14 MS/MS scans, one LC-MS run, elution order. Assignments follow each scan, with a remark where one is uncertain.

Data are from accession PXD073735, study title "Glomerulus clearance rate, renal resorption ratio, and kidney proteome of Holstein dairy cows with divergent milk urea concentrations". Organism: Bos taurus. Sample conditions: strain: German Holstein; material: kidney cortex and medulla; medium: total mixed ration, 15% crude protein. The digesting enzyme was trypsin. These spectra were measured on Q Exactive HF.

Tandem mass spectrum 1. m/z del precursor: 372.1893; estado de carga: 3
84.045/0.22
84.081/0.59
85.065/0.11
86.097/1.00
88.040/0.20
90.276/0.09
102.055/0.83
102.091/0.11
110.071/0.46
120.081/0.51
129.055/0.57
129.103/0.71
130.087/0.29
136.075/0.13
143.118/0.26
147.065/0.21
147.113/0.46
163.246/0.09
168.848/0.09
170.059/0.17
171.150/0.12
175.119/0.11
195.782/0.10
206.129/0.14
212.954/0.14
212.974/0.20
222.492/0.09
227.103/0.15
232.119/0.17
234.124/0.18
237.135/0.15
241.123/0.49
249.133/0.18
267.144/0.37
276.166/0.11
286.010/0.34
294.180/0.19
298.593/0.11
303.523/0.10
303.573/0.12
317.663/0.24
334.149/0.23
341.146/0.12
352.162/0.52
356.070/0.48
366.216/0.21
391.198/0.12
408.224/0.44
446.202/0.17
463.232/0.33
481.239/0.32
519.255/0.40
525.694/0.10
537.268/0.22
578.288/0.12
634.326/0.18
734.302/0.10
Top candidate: LH(ox)VDPENFK
Conf.: medium
Alternatives: none in contention
What each peak is: imm L/I = 86.097, imm E = 102.055, y1-H2O+ = 129.103, imm K-NH3 = 84.081, imm F = 120.081, b4++ = 241.123, y1+ = 147.113, imm H = 110.071, y3+ = 408.224, y4-H2O+ = 519.255, b2+ = 267.144, b4-H2O+ = 463.232, b4+ = 481.239, y1-NH3+ = 130.087, y5++ = 317.663, y4+ = 537.268, imm E-H2O = 84.045, b3+ = 366.216, imm D = 88.040, y2+ = 294.180, b2-H2O+ = 249.133, b4-H2O++ = 232.119, PE internal = 227.103, y3-NH3+ = 391.198, PEN internal = 341.146, b5+ = 578.288

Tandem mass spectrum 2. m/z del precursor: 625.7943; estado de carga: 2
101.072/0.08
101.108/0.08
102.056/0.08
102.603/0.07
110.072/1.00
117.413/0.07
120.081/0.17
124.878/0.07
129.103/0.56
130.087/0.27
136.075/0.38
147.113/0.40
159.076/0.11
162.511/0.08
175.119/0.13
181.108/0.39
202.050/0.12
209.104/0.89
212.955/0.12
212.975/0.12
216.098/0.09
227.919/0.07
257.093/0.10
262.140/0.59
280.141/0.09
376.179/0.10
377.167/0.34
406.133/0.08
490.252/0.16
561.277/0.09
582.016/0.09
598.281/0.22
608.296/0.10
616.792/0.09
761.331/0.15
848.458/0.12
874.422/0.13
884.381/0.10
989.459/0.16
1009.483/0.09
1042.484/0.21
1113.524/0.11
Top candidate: HAAGNFYIN(deam)DK
Conf.: high
Alternatives: none in contention
Explained intensity: 75% | Bonds covered: 8 of 10 | From protein: Delta-1-pyrroline-5-carboxylate dehydrogenase, mitochondrial (ALDH4A1, A7YWE4) | Residues: 499-509 | Organism: Bos taurus | Residues whose order the peaks leave open: G4-F6
What each peak is: imm H = 110.072, b2+ = 209.104, y2+ = 262.140, y1-H2O+ = 129.103, y1+ = 147.113, a2+ = 181.108, imm Y = 136.075, y3+ = 377.167, y1-NH3+ = 130.087, b6+ = 598.281, y9+ = 1042.484, imm F = 120.081, y4+ = 490.252, b9+ = 989.459, b7+ = 761.331, b8+ = 874.422, y10+ = 1113.524, parent-H2O++ = 616.792, b3+ = 280.141, imm K = 101.108

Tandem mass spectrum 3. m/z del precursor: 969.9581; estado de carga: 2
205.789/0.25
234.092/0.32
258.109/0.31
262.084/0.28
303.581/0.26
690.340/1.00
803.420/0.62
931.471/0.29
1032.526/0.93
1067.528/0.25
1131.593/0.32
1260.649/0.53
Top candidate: SC(pam)TTSQEVTQISQEAQK
Conf.: fairly high
Alternatives: none in contention
Explained intensity: 76% | Bonds covered: 6 of 16 | Termini: one end was not made by the enzyme | Residues whose order the peaks leave open: S1-C2, T3-E7, S12-K17
What each peak is: y6+ = 690.340, y9+ = 1032.526, y7+ = 803.420, a2+ = 234.092, y10+ = 1131.593, QE internal = 258.109, y8+ = 931.471, b2+ = 262.084

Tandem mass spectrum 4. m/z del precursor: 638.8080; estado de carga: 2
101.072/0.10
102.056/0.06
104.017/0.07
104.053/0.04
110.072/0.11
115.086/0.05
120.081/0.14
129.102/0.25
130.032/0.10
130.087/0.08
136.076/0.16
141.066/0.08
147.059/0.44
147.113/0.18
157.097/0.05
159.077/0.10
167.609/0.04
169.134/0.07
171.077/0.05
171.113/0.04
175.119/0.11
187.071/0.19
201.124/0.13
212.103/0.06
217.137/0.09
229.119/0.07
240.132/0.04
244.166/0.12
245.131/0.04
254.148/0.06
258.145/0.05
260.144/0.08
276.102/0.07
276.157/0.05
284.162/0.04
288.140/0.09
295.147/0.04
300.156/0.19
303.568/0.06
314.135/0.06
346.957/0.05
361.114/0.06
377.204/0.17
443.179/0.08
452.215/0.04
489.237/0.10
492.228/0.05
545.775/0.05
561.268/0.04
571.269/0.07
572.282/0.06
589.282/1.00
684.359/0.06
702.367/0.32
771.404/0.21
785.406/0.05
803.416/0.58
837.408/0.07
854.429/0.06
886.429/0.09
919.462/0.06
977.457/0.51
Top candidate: ADIC(pam)TLPDTEK
Conf.: high
Alternatives: none in contention
Explained intensity: 62% | Bonds covered: 9 of 10 | From protein: Albumin (ALB, P02769) | Residues: 534-544 | Organism: Bos taurus | Termini: one end was not made by the enzyme | Residues whose order the peaks leave open: A1-D2
What each peak is: y5+ = 589.282, y7+ = 803.416, y8+ = 977.457, y6+ = 702.367, y1-H2O+ = 129.102, b3+ = 300.156, b2+ = 187.071, y1+ = 147.113, y3+ = 377.204, DI-CO internal = 201.124, y8++ = 489.237, a2+ = 159.077, IC(pam) internal = 288.140, IC(pam)-CO internal = 260.144, y1-NH3+ = 130.087, PDTE internal = 443.179, y5-H2O+ = 571.269, DI internal = 229.119, C(pam)T internal = 276.102, imm E = 102.056, y6-H2O+ = 684.359, PDT internal = 314.135, y2+ = 276.157, y2-H2O+ = 258.145, y4+ = 492.228, y9++ = 545.775, y7-H2O+ = 785.406, y5++ = 295.147

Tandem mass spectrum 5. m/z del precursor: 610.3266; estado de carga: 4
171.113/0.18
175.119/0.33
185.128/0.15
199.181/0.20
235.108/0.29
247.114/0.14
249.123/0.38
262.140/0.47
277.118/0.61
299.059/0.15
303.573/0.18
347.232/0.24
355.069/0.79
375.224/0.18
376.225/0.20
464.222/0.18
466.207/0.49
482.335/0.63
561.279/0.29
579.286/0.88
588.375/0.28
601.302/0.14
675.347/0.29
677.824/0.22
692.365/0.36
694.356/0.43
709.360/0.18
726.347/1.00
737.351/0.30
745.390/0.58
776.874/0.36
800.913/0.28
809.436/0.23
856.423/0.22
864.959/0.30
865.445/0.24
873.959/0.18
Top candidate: EHAQLLQQSNSQKDEILQTVK as its M+1 isotope
Conf.: fairly high
Alternatives: none in contention
Explained intensity: 31% | Bonds covered: 7 of 20 | From protein: Leucine rich repeat and sterile alpha motif containing 1 (LRSAM1, A0AAA9TBE0) | Residues: 280-300 | Organism: Bos taurus | Residues whose order the peaks leave open: E1-Q4, S9-I16, L17-Q18, T19-K21
What each peak is: b5+ = 579.286, y13++ = 745.390, b4+ = 466.207, b6+ = 692.365, b5-H2O+ = 561.279, b6-NH3+ = 675.347, y5+ = 588.375, y14-NH3++ = 800.913, y3+ = 347.232, y14++ = 809.436

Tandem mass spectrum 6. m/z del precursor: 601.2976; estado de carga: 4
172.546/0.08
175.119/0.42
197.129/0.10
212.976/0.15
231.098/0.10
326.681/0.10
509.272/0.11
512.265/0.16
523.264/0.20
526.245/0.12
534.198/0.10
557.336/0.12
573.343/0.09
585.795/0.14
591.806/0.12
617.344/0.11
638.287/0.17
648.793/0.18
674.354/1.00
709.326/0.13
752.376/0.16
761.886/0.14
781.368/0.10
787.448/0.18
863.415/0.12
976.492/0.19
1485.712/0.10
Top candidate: QLFHPEQLISGKEDAAN(deam)NYAR
Conf.: fairly high
Alternatives: none in contention
Explained intensity: 37% | Bonds covered: 7 of 20 | Residues whose order the peaks leave open: Q1-E6, S10-A15, N18-A20
What each peak is: y1+ = 175.119, y4+ = 523.264, b8-NH3+ = 976.492, y12++ = 648.793, y5+ = 638.287, b6+ = 752.376, y14++ = 761.886, y6+ = 709.326, b7-NH3+ = 863.415

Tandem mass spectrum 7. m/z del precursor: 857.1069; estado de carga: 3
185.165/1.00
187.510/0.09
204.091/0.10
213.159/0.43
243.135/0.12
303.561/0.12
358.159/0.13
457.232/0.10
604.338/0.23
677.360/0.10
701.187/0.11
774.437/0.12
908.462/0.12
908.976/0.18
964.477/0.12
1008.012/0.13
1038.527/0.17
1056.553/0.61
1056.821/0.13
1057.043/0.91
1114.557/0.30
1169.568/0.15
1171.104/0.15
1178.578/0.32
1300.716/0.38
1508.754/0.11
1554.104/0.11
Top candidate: VIEDPAQSSGFHPSGSVVAVGTLTGR as its M+1 isotope
Conf.: fairly high
Alternatives: none in contention
Explained intensity: 57% | Bonds covered: 7 of 25 | From protein: EMAP like 1 (EML1, A0AAA9U1F9) | Residues: 602-627 | Organism: Bos taurus | Residues whose order the peaks leave open: V1-I2, E3-D4, A6-Q7, S8-H12, P13-V18, A19-V20, G21-R26
What each peak is: a2+ = 185.165, y22++ = 1056.553, b2+ = 213.159, y14+ = 1300.716, y24++ = 1178.578, y6+ = 604.338, y24-H2O++ = 1169.568, IED internal = 358.159, y21++ = 1008.012, y19++ = 908.462, y8+ = 774.437, b4+ = 457.232

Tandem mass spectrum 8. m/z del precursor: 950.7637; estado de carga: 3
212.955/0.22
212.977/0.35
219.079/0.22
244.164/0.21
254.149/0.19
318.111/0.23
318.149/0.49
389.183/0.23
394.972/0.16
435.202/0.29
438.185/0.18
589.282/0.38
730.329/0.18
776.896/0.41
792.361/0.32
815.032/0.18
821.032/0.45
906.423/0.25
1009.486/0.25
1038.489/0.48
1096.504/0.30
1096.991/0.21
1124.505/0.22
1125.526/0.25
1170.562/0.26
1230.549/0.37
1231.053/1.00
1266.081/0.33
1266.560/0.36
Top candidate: VAM(ox)APDGN(deam)GGLYSALEDHQILEDMER as its M+2 isotope
Conf.: fairly high
Alternatives: none in contention
Explained intensity: 47% | Bonds covered: 7 of 25 | From protein: UDP-N-acetylglucosamine pyrophosphorylase 1 like 1 (UAP1L1, A0AAA9SCQ9) | Residues: 219-244 | Organism: Bos taurus | Residues whose order the peaks leave open: V1-M3, P5-D6, G7-N8, G9-D17, H18-I20, L21-D23, M24-R26
What each peak is: y22++ iso1 = 1231.053, b3+ = 318.149, y18++ = 1038.489, y22++ = 1230.549, y23++ = 1266.081, y6+ = 792.361, y3+ = 435.202, y9+ = 1170.562, b4+ = 389.183, y20++ = 1124.505, b3-CH4SO+ = 254.149

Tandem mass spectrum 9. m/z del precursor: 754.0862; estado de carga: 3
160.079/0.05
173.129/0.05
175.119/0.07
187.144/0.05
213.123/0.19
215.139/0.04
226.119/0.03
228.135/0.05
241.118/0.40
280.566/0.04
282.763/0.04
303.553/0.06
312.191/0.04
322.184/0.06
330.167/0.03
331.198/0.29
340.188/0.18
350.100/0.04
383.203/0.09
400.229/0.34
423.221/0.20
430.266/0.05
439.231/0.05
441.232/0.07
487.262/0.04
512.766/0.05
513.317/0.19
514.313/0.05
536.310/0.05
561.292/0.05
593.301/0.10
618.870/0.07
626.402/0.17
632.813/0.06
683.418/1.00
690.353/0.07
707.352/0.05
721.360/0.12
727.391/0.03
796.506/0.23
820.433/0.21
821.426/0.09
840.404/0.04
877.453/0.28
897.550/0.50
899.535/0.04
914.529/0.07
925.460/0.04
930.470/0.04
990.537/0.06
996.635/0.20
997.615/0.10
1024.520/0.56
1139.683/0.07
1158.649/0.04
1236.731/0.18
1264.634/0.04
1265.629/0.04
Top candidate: IAHAEAQVGFPE(me)VTLGILPGAR
Conf.: fairly high
Alternatives: none in contention
Explained intensity: 78% | Bonds covered: 15 of 21 | From protein: Peroxisomal bifunctional enzyme (EHHADH, A0AAA9SND8) | Residues: 113-134 | Organism: Bos taurus | Residues whose order the peaks leave open: I1-H3, A4-A6, P19-A21
What each peak is: y7+ = 683.418, b10+ = 1024.520, y9+ = 897.550, PE(me) internal = 241.118, y4+ = 400.229, b9+ = 877.453, y8+ = 796.506, b8+ = 820.433, y10+ = 996.635, y5+ = 513.317, PE(me)-CO internal = 213.123, PE(me)V internal = 340.188, y12+ = 1236.731, y6+ = 626.402, b7+ = 721.360, b6+ = 593.301, y4-NH3+ = 383.203, y1+ = 175.119, y12++ = 618.870, y11+ = 1139.683, PE(me)VT internal = 441.232, b12++ = 632.813, b3+ = 322.184, TL-CO internal = 187.144, b10++ = 512.766, b11++ = 561.292, QV internal = 228.135, b9++ = 439.231, b12+ iso1 = 1265.629, b12+ = 1264.634, TL internal = 215.139, PGA internal = 226.119

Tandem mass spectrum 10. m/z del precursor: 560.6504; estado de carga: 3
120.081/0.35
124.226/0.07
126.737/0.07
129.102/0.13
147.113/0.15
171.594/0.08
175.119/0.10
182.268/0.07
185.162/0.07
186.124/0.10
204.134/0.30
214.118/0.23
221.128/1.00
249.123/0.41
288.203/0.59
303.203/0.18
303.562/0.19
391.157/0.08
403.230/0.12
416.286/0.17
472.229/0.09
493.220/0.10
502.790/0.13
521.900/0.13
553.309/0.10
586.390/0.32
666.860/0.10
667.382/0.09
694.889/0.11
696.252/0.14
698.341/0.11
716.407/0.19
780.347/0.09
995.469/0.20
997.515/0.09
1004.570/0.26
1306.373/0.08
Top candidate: TFVNITPAEVGILVGK + a sodium ion in place of a proton (+21.982 Da) (site open)
Conf.: fairly high
Alternatives: none in contention
What each peak is: a2+ = 221.128, b2+ = 249.123, imm F = 120.081, y6+ = 586.390, y2+ = 204.134, y10+ = 1004.570, VN internal = 214.118, b9+ = 995.469, y14++ = 716.407, y3+ = 303.203, y4+ = 416.286, y1+ = 147.113, y10++ = 502.790, y1-H2O+ = 129.102, y2-H2O+ = 186.124, y11++ = 553.309

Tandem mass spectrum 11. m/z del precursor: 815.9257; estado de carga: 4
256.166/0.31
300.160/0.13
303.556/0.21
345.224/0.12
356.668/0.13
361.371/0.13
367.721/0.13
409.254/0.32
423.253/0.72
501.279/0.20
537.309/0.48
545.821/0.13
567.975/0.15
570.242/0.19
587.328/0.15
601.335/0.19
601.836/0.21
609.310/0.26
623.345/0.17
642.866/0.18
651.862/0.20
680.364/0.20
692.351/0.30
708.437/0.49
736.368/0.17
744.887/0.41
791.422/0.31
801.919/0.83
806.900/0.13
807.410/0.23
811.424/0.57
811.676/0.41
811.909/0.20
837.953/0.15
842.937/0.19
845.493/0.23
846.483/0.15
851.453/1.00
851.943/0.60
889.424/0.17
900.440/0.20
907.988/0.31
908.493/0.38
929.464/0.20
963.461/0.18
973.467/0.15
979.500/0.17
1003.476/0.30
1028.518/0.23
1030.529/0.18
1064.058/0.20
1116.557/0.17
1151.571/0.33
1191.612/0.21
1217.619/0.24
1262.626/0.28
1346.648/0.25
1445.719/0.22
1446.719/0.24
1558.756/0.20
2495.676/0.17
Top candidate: LERPVIHIDQTGENVLVETLNHELYEAK as its M+1 isotope
Conf.: fairly high
Alternatives: none in contention
Explained intensity: 62% | Bonds covered: 17 of 27 | From protein: Amine oxidase [flavin-containing] B (MAOB, P56560) | Residues: 231-258 | Organism: Bos taurus | Residues whose order the peaks leave open: L1-I6, H22-E23, L24-K28
What each peak is: b15++ = 851.453, b14++ = 801.919, b7++ = 423.253, parent-NH3++++ = 811.424, b6+ = 708.437, b9++ = 537.309, parent-NH3++++ iso1 = 811.676, b13++ = 744.887, b16++ iso1 = 908.493, y20++ = 1151.571, b16++ = 907.988, y8+ = 1003.476, y10++ = 609.310, y11+ = 1346.648, y10+ = 1217.619, y12+ iso1 = 1446.719, b7+ = 845.493, y12+ = 1445.719, b10++ iso1 = 601.836, b12++ = 680.364, b11++ = 651.862, b19-NH3++ = 1064.058, b10++ = 601.335, b15-NH3++ = 842.937, b11-H2O++ = 642.866, b13-NH3++ = 736.368, y7+ = 889.424, y5+ = 623.345, y17++ = 979.500, y9+ = 1116.557, b15+++ = 567.975

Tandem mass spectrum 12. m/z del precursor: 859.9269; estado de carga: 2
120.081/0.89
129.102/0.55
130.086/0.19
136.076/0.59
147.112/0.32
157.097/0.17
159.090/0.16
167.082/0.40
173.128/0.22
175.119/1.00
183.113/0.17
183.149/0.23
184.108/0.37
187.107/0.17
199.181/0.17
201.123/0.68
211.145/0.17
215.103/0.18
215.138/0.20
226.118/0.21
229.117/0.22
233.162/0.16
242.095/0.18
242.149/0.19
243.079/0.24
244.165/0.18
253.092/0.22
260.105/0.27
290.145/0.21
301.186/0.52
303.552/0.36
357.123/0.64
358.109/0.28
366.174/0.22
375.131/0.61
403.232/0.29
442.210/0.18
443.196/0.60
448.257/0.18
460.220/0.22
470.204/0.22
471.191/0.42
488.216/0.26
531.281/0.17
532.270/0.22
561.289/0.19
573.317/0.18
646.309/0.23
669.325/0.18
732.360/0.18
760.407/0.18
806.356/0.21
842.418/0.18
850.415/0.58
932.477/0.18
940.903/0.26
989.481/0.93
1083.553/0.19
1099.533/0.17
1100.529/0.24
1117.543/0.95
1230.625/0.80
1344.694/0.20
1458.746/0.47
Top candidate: QMDILQETLNELDR as its M+1 isotope
Conf.: high
Alternatives: none in contention
Explained intensity: 51% | Bonds covered: 10 of 13 | From protein: Signal transducer and activator of transcription (STAT2, E1B8Z4) | Residues: 195-208 | Organism: Bos taurus | Residues whose order the peaks leave open: Q1-M2, E7-L9
What each peak is: y1+ = 175.119, y9+ = 1117.543, y8+ = 989.481, y10+ = 1230.625, DI-CO internal = 201.123, b3-H2O+ = 357.123, b3+ = 375.131, parent-H2O++ = 850.415, y12+ = 1458.746, b4-NH3+ = 471.191, y3+ = 403.232, b3-NH3+ = 358.109, b2+ = 260.105, b4+ = 488.216, y9-NH3+ = 1100.529, b2-NH3+ = 243.079, y5+ = 646.309, a4+ = 460.220, y4+ = 532.270, DI internal = 229.117, b4-H2O+ = 470.204, y2+ = 290.145, TL internal = 215.138, LQ internal = 242.149, b2-H2O+ = 242.095, y9-H2O+ = 1099.533

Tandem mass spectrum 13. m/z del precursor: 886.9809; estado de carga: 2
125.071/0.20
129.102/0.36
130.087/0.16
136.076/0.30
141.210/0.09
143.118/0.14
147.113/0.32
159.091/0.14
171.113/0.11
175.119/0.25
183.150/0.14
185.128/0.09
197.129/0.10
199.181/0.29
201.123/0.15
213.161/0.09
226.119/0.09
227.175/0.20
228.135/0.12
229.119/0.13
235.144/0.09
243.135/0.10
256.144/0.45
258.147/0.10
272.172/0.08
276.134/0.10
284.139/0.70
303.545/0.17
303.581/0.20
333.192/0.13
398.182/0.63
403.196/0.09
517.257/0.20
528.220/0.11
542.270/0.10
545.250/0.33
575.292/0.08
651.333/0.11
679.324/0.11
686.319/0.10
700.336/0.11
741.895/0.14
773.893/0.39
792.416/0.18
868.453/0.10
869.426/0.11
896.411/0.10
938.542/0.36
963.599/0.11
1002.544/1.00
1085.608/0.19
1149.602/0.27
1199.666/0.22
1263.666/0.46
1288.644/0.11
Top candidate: IIPWNFPLLM(ox)QAWK
Conf.: high
Alternatives: none in contention
Explained intensity: 50% | Bonds covered: 7 of 13 | From protein: Aldehyde dehydrogenase, mitochondrial (ALDH2, P20000) | Residues: 185-198 | Organism: Bos taurus | Termini: one end was not made by the enzyme | Residues whose order the peaks leave open: P3-W4, P7-L9, M10-A12
What each peak is: y8+ = 1002.544, PWN internal = 398.182, y10+ = 1263.666, y12++ = 773.893, y8-CH4SO+ = 938.542, y1-H2O+ = 129.102, PWNF internal = 545.250, y1+ = 147.113, a2+ = 199.181, y9+ = 1149.602, y10-CH4SO+ = 1199.666, b2+ = 227.175, y9-CH4SO+ = 1085.608, y1-NH3+ = 130.087, imm W = 159.091, y12-CH4SO++ = 741.895, y2+ = 333.192, y5+ = 679.324

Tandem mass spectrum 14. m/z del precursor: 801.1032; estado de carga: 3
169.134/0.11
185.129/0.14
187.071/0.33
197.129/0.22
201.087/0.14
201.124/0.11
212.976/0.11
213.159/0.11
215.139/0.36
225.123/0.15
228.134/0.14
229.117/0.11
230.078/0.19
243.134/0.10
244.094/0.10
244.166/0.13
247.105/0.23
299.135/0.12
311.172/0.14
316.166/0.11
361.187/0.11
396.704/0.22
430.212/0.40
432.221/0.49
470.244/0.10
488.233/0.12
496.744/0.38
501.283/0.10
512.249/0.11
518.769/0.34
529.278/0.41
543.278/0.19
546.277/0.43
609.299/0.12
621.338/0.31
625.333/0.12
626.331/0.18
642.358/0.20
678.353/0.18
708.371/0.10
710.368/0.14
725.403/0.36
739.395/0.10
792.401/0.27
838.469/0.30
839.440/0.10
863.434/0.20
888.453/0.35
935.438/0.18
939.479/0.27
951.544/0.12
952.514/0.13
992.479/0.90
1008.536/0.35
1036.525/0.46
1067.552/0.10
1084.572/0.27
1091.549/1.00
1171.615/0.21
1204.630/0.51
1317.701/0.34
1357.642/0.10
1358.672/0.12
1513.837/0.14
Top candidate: HIADLAGNAEVILPVPAFNVINGG
Conf.: fairly high
Alternatives: none in contention
Explained intensity: 65% | Bonds covered: 10 of 23 | From protein: Alpha-enolase (ENO1, Q9XSJ4) | Residues: 133-156 | Organism: Bos taurus | Termini: one end was not made by the enzyme | Residues whose order the peaks leave open: H1-A6, P14-V15, P16-I21, N22-G24
What each peak is: b11+ = 1091.549, b10+ = 992.479, b12+ = 1204.630, b9++ = 432.221, b11++ = 546.277, PAFNV internal = 529.278, PAFN internal = 430.212, b10++ = 496.744, y9+ = 888.453, b13+ = 1317.701, AD internal = 187.071, b6+ = 621.338, y11+ = 1084.572, b8+ = 792.401, y3+ = 247.105, PV internal = 197.129, b8++ = 396.704, PAFNVI internal = 642.358, b9+ = 863.434, y3-NH3+ = 230.078, PVPAFN internal = 626.331, b7+ = 678.353, b6++ = 311.172, IN internal = 228.134, IA internal = 185.129, b15+ = 1513.837, AE internal = 201.087, b10-NH3++ = 488.233, PV-CO internal = 169.134, DL internal = 229.117, PAF internal = 316.166, VI internal = 213.159, DL-CO internal = 201.124, FNV internal = 361.187, y11-NH3+ = 1067.552